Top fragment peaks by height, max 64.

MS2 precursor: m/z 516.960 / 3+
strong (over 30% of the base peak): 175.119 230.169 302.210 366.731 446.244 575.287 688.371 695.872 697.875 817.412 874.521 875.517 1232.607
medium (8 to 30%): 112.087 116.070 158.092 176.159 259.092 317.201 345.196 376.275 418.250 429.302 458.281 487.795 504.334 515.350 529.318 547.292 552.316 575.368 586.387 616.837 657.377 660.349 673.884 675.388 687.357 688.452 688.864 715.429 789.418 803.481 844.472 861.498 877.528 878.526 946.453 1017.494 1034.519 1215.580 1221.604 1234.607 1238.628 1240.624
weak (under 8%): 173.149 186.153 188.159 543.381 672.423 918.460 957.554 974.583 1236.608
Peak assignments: 175.119 y1 +R, 302.210 y3++ +AK[TMT6plex], 366.731 y4++ +E, 861.498 y5 +E, 974.583 y6 +L, 487.795 y6++, 552.316 y7++ +E, 616.837 y8++ +E, 317.201 b1 +[TMT6plex]-S, 446.244 b2 +E, 575.287 b3 +E, 688.371 b4 +L, 817.412 b5 +E, 946.453 b6 +E, 1017.494 b7 +A, 158.092 y1-NH3, 515.350 y2-NH3, 586.387 y3-NH3, 715.429 y4-NH3, 844.472 y5-NH3, 957.554 y6-NH3, 418.250 a2, 547.292 a3, 789.418 a5, 918.460 a6, 259.092 internal EE, 429.302 internal AK[TMT6plex], 112.087 immonium R-NH3, 230.169 tag ion
Leading candidate: [TMT6plex]-SEELEEAK[TMT6plex]R
Confidence: 99%
Alternative assignments: none found
Modified residues: a TMT 6/10/11-plex tag on the N-terminus and a TMT 6/10/11-plex tag on K8
Intensity explained: 54%
Precursor neutral mass: 1547.858 Da

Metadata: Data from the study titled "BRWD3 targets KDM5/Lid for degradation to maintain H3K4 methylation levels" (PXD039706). Sample: Drosophila melanogaster. The sample: material: embryos; time: 18-24 h after egg laying; extract: anti-HA immunoprecipitation; mixed conditions: BRWD3-HA IP and Oregon-R control IP, 3 replicates each. The sample was digested using trypsin. For these measurements the instrument was Orbitrap Fusion and fragmentation was done by HCD.